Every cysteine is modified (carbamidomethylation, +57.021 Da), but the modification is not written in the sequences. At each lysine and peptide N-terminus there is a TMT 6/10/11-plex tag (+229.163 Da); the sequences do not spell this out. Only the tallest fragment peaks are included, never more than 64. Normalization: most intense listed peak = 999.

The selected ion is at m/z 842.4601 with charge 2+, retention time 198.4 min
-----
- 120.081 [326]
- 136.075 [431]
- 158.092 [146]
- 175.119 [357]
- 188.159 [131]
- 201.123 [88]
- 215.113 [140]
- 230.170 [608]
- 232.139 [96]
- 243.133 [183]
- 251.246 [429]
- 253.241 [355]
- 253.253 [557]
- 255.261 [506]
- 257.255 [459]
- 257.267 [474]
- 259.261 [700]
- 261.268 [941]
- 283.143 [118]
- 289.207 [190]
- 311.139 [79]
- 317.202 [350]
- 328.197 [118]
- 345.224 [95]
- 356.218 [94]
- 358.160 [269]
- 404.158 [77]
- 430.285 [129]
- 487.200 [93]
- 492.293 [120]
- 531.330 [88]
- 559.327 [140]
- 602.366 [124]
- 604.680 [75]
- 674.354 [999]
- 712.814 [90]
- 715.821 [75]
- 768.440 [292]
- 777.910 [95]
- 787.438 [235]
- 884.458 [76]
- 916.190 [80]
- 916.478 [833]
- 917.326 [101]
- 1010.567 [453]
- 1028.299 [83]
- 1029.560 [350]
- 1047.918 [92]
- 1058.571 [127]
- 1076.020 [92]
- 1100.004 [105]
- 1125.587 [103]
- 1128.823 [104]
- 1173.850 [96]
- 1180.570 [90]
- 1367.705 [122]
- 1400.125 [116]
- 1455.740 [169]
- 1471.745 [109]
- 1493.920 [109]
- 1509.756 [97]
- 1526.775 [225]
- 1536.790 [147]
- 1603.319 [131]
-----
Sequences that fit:
1. SLEDIELYFLGR, high
Modified residues: only the fixed ones; Formula: C75[13C]4H123N16[15N]O23; Monoisotopic mass: 1682.9082 Da; Source protein: MFS transporter, SP family, solute carrier family 2 (Facilitated glucose transporter), member 8 (MGAL_10B082034, A0A8B6CKM5); Residues the ladder does not order: none
Matched peaks: 674.354 b4, 916.478 b6, 230.170 whole tag, 1010.567 y8, 136.075 imm Y, 175.119 y1, 1029.560 b7, 317.202 b1, 120.081 imm F, 768.440 y6, 358.160 internal-LED, 787.438 b5, 289.207 a1, 243.133 internal-LE, 158.092 y1-NH3, 215.113 y2-NH3, 559.327 b3, 430.285 b2, 1367.705 y11, 492.293 y4, 283.143 internal-YF-CO, 328.197 y3-NH3, 1125.587 y9, 232.139 y2, 345.224 y3, 356.218 internal-IEL, 487.200 internal-EDIE, 531.330 a3, 311.139 internal-YF

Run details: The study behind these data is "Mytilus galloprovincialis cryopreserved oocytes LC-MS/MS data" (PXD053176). Taxonomy: Mytilus galloprovincialis. The peptides come from proteins digested with trypsin. Mass spectrometer: LTQ Orbitrap Elite.